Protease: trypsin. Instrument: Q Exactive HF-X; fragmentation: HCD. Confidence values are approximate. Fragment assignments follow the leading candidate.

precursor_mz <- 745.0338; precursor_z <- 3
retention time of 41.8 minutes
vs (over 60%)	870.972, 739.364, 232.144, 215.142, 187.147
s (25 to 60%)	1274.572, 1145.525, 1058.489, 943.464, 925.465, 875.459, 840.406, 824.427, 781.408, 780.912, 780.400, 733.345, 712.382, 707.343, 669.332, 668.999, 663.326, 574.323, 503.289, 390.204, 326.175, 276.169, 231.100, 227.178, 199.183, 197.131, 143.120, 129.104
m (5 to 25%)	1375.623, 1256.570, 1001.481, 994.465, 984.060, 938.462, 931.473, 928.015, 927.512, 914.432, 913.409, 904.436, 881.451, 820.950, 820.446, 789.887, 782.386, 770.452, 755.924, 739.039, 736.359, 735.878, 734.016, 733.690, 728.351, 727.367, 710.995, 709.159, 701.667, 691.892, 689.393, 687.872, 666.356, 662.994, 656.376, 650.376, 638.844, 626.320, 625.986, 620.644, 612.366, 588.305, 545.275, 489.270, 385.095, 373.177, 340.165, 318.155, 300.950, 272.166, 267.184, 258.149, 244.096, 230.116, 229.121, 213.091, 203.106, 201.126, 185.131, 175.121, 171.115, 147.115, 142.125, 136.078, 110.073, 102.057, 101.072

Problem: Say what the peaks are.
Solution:
102.057  immonium E
110.073  immonium H
136.078  immonium Y
175.121  y(1)
201.126  a(2)
229.121  b(2)
232.144  y(2)
489.270  y(8)^2+
545.275  y(5)
574.323  y(10)^2+
625.986  y(16)^3+
626.320  y(16)^3+ iso1
638.844  y(11)^2+
668.999  y(17)^3+
669.332  y(17)^3+ iso1
707.343  y(18)^3+
712.382  y(12)^2+
739.039  parent-H2O^3+
739.364  parent-NH3^3+
780.912  y(13)^2+
781.408  y(13)^2+ iso1
824.427  y(14)^2+
881.451  y(15)^2+
1001.481  b(17)^2+
1256.570  b(11)

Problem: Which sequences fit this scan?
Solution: IDENNSHFEGIYIRPTN[Deamidated]GR
Match confidence: confident